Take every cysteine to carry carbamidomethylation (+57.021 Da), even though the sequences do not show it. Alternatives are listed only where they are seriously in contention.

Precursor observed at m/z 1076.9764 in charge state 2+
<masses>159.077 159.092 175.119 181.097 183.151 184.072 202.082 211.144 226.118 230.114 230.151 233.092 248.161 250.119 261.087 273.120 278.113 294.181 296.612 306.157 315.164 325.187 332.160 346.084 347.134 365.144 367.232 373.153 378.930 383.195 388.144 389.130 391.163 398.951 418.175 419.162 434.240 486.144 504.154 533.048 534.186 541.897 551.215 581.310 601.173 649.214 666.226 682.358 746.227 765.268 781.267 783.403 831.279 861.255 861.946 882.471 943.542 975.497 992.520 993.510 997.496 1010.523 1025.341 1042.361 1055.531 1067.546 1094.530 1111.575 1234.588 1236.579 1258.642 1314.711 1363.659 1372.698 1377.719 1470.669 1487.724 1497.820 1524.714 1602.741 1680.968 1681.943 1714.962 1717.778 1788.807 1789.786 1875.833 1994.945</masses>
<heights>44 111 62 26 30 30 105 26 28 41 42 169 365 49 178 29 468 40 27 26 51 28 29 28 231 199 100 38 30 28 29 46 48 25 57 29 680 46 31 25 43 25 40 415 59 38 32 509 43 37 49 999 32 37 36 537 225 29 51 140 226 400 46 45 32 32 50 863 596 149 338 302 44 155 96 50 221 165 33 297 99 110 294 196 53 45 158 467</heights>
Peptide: YNSADDDNFTQVTTFWTK
Match probability: 0.99
Mods: none; Explained intensity: 67%; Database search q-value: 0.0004; Source protein: Catalase immune-responsive domain-containing protein (NEMVEDRAFT_v1g103340, A7S3Q8)
Ions assigned:
mz,ion
159.077,internal-SA
159.092,Imm-W
184.072,internal-NS-H2O
202.082,internal-NS
230.114,internal-TQ
230.151,y2-H2O
248.161,y2
250.119,a2
261.087,b2-NH3
273.120,internal-NSA
278.113,b2
347.134,b3-H2O
365.144,b3
388.144,internal-NSAD
389.130,internal-SADD
418.175,b4-H2O
419.162,b4-NH3
434.240,y3
534.186,b5-NH3
551.215,b5
581.310,y4
649.214,b6-NH3
666.226,b6
682.358,y5
781.267,b7
783.403,y6
882.471,y7
992.520,y8-H2O
993.510,y8-NH3
1010.523,y8
1025.341,b9-NH3
1042.361,b9
1094.530,y9-NH3
1111.575,y9
1258.642,y10
1372.698,y11
1470.669,y12-NH3
1487.724,y12
1602.741,y13
1717.778,y14
1788.807,y15
1875.833,y16

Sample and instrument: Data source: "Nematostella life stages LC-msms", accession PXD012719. The sample originates from Nematostella vectensis. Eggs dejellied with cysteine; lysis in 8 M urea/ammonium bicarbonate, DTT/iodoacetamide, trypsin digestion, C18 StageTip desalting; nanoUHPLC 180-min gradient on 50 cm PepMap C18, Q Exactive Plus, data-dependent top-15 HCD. The enzyme used for digestion was trypsin. The peak lists were processed by MaxQuant, which moves fragments of known charge to their 1+ m/z.